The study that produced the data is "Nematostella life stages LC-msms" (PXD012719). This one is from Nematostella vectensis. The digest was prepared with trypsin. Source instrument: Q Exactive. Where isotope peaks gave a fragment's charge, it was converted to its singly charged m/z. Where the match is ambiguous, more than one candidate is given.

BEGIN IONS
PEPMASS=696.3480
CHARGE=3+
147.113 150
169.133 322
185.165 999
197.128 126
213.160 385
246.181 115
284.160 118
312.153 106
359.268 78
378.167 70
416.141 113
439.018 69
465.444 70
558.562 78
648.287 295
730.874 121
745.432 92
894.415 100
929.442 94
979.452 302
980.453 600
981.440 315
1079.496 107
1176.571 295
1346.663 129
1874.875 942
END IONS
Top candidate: IVANDDLGYDEHSAEVLVK
Estimated probability: 90%
Competing matches: none
Modified residues: none | Theoretical neutral mass: 2086.0219 Da | Precursor error: +0.1 ppm | Matched intensity: 47% | Source protein: Spectrin beta chain (NEMVEDRAFT_v1g165235, A7S1C0) | Species: Nematostella vectensis | Precursor neutral mass: 2086.022 Da | Order taken from the database: I1-V2, A3-L7, G8-V16
Fragment ions: 185.165 = a2 | 1874.875 = y17 | 213.160 = b2 | 147.113 = y1 | 1346.663 = y12 | 246.181 = y2 | 416.141 = internal ANDD | 359.268 = y3